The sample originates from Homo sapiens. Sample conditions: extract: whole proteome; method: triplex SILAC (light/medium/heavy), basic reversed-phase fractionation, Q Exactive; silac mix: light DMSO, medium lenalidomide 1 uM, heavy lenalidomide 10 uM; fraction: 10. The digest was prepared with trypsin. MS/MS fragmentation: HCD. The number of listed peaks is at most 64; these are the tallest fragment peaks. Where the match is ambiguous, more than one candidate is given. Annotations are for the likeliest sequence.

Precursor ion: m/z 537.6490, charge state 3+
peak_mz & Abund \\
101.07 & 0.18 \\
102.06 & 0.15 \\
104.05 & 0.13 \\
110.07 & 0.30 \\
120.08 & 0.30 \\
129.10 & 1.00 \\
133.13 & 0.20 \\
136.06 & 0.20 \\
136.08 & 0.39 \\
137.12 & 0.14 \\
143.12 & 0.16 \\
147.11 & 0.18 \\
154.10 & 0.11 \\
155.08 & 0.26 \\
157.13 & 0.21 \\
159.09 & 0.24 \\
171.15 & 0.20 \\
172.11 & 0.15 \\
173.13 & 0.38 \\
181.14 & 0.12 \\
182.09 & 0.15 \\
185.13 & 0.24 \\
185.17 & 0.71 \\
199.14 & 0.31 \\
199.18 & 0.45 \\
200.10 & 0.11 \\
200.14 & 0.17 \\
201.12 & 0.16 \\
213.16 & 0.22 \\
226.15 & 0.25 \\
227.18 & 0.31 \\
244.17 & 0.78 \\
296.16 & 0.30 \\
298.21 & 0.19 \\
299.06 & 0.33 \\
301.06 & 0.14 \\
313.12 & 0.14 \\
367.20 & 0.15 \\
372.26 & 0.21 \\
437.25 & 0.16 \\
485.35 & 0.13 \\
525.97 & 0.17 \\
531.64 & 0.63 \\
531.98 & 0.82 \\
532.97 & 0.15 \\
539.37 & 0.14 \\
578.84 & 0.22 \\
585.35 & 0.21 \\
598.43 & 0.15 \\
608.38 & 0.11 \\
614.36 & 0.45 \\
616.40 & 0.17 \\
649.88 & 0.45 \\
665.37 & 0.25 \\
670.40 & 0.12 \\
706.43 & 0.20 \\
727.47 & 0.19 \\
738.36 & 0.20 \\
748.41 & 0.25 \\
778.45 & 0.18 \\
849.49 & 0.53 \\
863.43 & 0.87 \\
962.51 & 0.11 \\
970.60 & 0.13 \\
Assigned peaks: 101.07 a1; 102.06 immonium E; 129.10 y1-H2O; 147.11 y1; 159.09 immonium W; 172.11 a2; 182.09 b2-H2O; 200.10 b2; 226.15 y2-H2O; 244.17 y2; 296.16 b3-NH3; 367.20 b4-NH3; 372.26 y3; 437.25 b5-H2O; 485.35 y4; 531.64 precursor-H2O+++; 531.98 precursor-H2O+++ M+1; 578.84 y9++; 598.43 y5; 614.36 y10++; 649.88 y11++; 706.43 y12++; 727.47 y6; 738.36 b7-H2O; 970.60 y8
Sequences that fit:
  QALAAWDKELIKPK: firm
Mods: none; Calculated monoisotopic mass: 1609.9192 Da; Share of listed intensity explained: 44%; Bonds covered: 11 of 13; Source protein: Centrosome-associated protein 350 (CEP350, Q5VT06); Position in protein: 1895-1908; Neutral mass: 1609.925 Da